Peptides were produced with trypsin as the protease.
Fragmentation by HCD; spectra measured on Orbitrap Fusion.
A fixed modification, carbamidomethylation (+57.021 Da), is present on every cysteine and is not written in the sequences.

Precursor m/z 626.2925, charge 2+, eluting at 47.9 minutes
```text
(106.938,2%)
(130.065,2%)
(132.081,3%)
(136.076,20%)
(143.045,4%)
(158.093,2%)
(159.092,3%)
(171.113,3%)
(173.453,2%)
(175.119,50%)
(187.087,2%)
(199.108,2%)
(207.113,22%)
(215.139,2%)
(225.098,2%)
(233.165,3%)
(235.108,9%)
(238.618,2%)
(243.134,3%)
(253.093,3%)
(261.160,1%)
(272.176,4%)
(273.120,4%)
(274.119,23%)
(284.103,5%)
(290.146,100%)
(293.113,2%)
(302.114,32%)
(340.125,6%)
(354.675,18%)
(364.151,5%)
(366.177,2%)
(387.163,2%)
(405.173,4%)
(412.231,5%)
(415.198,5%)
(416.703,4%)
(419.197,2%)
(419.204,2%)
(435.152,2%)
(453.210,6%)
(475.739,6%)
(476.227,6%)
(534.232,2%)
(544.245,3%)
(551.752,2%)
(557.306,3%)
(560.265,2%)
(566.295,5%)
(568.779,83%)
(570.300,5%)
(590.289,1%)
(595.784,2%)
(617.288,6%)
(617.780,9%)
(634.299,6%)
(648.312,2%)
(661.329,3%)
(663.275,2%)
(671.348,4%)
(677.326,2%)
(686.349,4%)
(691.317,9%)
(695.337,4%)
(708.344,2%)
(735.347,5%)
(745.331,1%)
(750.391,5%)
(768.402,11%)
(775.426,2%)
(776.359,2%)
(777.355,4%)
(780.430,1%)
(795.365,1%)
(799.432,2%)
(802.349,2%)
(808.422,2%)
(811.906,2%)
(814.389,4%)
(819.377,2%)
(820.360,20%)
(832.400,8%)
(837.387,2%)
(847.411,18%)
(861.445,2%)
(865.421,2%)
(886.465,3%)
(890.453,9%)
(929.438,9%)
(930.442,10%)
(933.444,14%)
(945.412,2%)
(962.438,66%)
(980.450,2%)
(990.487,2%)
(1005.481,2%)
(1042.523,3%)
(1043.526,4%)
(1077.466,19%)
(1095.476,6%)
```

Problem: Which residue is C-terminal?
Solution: Arginine [R].

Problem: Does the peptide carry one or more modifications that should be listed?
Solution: Nope.

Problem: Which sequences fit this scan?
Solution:
1. DWIEFRDDR 0.98

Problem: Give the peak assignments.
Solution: 158.093 = y1-NH3; 159.092 = Imm-W; 175.119 = y1; 215.139 = internal IE-CO; 243.134 = internal IE; 273.120 = y2-NH3; 274.119 = a2; 284.103 = b2-H2O; 290.146 = y2; 302.114 = b2; 354.675 = y5++; 387.163 = y3-H2O; 405.173 = y3; 415.198 = b3; 419.197 = y6++; 419.204 = internal FRD; 475.739 = y7++; 534.232 = internal FRDD; 544.245 = b4; 560.265 = y8-NH3++; 568.779 = y8++; 617.288 = p-H2O++; 617.780 = p-NH3++; 708.344 = y5; 819.377 = y6-H2O; 820.360 = y6-NH3; 837.387 = y6; 847.411 = b6; 933.444 = y7-NH3; 945.412 = b7-NH3; 962.438 = b7; 1077.466 = b8